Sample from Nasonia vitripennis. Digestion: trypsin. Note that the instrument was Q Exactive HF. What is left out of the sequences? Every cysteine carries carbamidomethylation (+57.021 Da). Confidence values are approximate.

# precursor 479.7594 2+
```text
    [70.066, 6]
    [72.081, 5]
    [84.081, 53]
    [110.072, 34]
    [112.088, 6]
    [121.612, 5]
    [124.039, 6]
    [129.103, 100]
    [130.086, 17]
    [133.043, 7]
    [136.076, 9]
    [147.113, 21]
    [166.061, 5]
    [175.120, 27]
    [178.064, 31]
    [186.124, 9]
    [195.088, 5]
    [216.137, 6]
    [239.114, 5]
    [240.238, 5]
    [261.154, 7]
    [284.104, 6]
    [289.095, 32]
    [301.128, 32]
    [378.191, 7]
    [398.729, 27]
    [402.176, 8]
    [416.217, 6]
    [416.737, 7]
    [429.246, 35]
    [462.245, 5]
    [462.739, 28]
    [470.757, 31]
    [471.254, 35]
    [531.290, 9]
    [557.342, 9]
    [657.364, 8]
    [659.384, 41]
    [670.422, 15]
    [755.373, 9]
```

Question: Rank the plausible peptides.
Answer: CQLKPANK (confident)

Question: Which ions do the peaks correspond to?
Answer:
immonium P: 70.07
immonium K-NH3: 84.08
y1-H2O+: 129.10
y1-NH3+: 130.09
a1+: 133.04
y1+: 147.11
y2+: 261.15
b2+: 289.10
b3+: 402.18
y4+: 429.25
prec-H2O++: 470.76
prec-NH3++: 471.25
y5+: 557.34
y6+: 670.42